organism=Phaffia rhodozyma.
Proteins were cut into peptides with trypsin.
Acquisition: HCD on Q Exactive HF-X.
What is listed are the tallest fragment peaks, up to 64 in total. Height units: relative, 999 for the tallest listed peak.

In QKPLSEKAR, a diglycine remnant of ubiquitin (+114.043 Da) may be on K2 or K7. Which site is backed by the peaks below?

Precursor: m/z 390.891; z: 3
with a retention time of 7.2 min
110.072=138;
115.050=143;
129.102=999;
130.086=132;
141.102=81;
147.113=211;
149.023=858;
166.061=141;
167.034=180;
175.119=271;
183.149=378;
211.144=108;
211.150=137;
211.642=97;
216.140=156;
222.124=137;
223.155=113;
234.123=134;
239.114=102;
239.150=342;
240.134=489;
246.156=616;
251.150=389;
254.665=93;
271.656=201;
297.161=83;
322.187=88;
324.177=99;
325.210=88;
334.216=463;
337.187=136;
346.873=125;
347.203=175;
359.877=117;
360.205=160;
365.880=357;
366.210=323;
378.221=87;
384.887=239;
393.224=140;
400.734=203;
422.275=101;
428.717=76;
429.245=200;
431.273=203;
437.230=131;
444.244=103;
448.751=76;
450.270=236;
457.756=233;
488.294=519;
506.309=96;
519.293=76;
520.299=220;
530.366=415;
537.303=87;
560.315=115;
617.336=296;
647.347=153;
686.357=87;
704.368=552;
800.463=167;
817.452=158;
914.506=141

Answer: K7 (QKPLSEK[GG]AR). The signal assigned to y3 at 488.294, y4 at 617.336 and y5 at 704.368 is compatible with K7 and not with K2.

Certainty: 99%
Assigned peaks:
175.12 → y1
239.15 → b2-H2O
240.13 → b2-NH3
246.16 → y2
337.19 → b3-NH3
384.89 → precursor-H2O^3
448.75 → y7-H2O^2
450.27 → b4-NH3
457.76 → y7^2
488.29 → y3
537.30 → b5-NH3
617.34 → y4
686.36 → y5-H2O
704.37 → y5
817.45 → y6
914.51 → y7
Likely also present: LHAALKK (2+), giving y1 147.11, b2 251.15, b3 322.19, b4 393.22, b5 506.31, y5 530.37